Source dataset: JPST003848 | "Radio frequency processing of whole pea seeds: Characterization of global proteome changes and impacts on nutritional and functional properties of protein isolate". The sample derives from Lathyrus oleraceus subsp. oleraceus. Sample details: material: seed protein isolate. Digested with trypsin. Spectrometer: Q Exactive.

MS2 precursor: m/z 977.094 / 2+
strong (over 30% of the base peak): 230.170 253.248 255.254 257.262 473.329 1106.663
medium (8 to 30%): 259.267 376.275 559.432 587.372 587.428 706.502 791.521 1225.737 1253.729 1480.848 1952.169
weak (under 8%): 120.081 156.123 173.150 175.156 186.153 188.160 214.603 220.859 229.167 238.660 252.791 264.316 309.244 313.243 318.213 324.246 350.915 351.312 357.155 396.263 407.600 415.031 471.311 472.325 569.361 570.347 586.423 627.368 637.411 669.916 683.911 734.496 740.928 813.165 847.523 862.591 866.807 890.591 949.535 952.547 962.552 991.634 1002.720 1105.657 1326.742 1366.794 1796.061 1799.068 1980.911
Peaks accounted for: 120.081: imm(F) | 230.170: intact tag | 376.275: y1+ | 473.329: y2+ | 559.432: a1+ | 569.361: y3-H2O+ | 570.347: y3-NH3+ | 587.372: y3+ | 587.428: b1+ | 627.368: b7++ | 683.911: b8++ | 706.502: a2+ | 734.496: b2+ | 740.928: b9++ | 791.521: b3+ | 847.523: y5+ | 862.591: a4+ | 890.591: b4+ | 962.552: y6+ | 991.634: b5+ | 1106.663: b6+ | 1225.737: a7+ | 1253.729: b7+ | 1480.848: b9+
Likeliest peptide: [+229.1629]-K[+229.1629]FGVTDFINPK[+229.1629] [99%]
Modified residues: a TMT 6/10/11-plex tag on the N-terminus, a TMT 6/10/11-plex tag on K1 and a TMT 6/10/11-plex tag on K11 | Elemental formula: C84[13C]12H152N17[15N]3O22 | Calculated monoisotopic mass: 1952.1704 Da | Bond coverage: 10 of 10 | Source protein: Alcohol dehydrogenase 1 (KIW84_052486, A0A9D5AHH6) | Location: 239-249 | Precursor neutral mass: 1952.173 Da